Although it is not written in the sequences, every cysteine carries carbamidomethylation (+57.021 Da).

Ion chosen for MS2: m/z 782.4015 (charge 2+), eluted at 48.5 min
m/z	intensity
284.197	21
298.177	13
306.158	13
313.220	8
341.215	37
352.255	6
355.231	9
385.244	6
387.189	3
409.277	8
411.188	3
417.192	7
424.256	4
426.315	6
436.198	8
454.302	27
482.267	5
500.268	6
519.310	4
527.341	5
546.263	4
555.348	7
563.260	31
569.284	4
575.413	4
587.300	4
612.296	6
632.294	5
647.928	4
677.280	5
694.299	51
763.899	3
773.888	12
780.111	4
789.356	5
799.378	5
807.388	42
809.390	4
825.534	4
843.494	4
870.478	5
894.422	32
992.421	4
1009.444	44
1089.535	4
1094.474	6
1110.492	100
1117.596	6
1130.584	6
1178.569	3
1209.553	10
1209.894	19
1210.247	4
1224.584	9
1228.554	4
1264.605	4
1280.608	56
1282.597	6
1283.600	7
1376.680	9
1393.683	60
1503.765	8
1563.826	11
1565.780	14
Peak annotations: b3 at 284.197 | y2 at 306.158 | b4 at 341.215 | LGLT internal at 385.244 | GLTD internal at 387.189 | y3-H2O at 417.192 | b5 at 454.302 | b6 at 555.348 | y4 at 563.260 | y10^2+ at 612.296 | y11-NH3^2+ at 632.294 | y5-NH3 at 677.280 | y5 at 694.299 | p-NH3^2+ at 773.888 | y6 at 807.388 | b9 at 870.478 | y7 at 894.422 | y8-NH3 at 992.421 | y8 at 1009.444 | y9 at 1110.492 | y11 at 1280.608 | y12-NH3 at 1376.680 | y12 at 1393.683
Candidate: AVLGLTDSLMQEMR, 99%
Modifications: none | Elemental formula: C65H114N18O22S2 | Matched intensity: 70% | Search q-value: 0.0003 | Neutral mass: 1562.788 Da | Stretches of unproven order: A1-V2, Q11-E12, M13-R14

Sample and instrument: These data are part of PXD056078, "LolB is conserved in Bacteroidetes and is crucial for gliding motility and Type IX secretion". The analysed material came from Flavobacterium johnsoniae. Proteins were cut into peptides with trypsin. Instrument for these spectra: timsTOF Pro.